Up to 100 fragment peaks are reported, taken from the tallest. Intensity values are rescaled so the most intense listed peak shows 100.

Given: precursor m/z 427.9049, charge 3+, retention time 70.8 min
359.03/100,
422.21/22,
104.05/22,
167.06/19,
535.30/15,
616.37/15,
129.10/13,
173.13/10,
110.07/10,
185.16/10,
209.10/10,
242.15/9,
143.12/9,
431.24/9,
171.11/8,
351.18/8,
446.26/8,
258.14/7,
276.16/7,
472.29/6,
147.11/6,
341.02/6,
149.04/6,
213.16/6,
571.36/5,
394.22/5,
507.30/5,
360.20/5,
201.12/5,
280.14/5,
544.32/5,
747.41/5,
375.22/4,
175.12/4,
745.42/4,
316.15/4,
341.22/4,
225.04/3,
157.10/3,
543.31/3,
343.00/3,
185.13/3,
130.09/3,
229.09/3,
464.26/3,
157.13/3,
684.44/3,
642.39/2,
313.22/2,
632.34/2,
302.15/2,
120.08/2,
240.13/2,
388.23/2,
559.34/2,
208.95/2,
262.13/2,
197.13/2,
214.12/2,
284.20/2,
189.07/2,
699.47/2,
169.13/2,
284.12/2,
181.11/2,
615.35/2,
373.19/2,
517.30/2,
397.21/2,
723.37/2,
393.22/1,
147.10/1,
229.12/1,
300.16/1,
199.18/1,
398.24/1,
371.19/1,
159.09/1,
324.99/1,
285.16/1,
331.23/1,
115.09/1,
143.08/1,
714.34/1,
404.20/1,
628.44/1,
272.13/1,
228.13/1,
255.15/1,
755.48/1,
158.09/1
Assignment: HAAAALMGLAVEK (near certain)
Mods: none
Chemical formula: C56H96N16O16S
Theoretical neutral mass: 1280.6911 Da
Backbone bonds with an ion: 11 of 12
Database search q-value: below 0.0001
Source protein: Radial spike protein 8 (RSP8, Q27YU6)
Position in protein: 281-293
Species: Chlamydomonas reinhardtii
Order not fixed by the main ion series: H1-A2
Annotation: 147.11 [y1+]; 276.16 [y2+]; 375.22 [y3+]; 446.26 [y4+]; 559.34 [y5+]; 616.37 [y6+]; 747.41 [y7+]; 209.10 [b2+]; 280.14 [b3+]; 351.18 [b4+]; 422.21 [b5+]; 535.30 [b6+]; 723.37 [b8+]; 129.10 [y1-H2O+]; 130.09 [y1-NH3+]; 258.14 [y2-H2O+]; 262.13 [b3-H2O+]; 404.20 [b5-H2O+]; 181.11 [a2+]; 394.22 [a5+]; 507.30 [a6+]; 214.12 [int AAA]; 242.15 [int GLA]; 284.20 [int LAV]; 285.16 [int AAAA]; 300.16 [int AVE]; 302.15 [int LMG]; 341.22 [int GLAV]; 373.19 [int ALMG]; 104.05 [M immonium]; 110.07 [H immonium]

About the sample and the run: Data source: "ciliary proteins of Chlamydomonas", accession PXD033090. In terms of species, the sample is from Chlamydomonas reinhardtii. Sample details: strain: 21gr (CC-1690, mt+); genotype: wild type; material: cilia. Proteins were digested with trypsin. Tandem mass spectra were obtained on Q Exactive HF by means of HCD fragmentation.